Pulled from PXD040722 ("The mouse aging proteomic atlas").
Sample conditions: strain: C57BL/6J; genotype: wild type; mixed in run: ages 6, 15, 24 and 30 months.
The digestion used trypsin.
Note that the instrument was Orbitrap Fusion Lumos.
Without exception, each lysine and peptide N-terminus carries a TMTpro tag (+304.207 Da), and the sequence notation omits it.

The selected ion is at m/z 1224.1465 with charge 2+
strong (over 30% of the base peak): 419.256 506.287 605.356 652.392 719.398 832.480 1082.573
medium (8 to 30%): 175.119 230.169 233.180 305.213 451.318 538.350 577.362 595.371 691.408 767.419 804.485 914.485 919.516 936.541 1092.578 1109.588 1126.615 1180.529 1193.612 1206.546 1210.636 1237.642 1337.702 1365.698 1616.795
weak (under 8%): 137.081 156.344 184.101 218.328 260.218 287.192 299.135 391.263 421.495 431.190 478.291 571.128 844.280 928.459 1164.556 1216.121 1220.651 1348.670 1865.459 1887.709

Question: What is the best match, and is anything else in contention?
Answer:
  NSVNLSW(kyn)QQPAFDGGSK - highly likely

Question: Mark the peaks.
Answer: {"y8": 1082.573, "y4": 652.392, "b4": 719.398, "b5": 832.480, "b1": 419.256, "b2": 506.287, "b3": 605.356, "y1": 451.318, "y5": 767.419, "b8": 1237.642, "y6": 914.485, "b6": 919.516, "b9": 1365.698, "y3": 595.371, "a3": 577.362, "intact tag": 305.213, "a5": 804.485, "y9-NH3": 1193.612, "b7": 1109.588, "y2": 538.350, "a4": 691.408, "y9": 1210.636, "a9": 1337.702, "a2": 478.291, "b9-NH3": 1348.670, "a1": 391.263, "int(PAFD)": 431.190}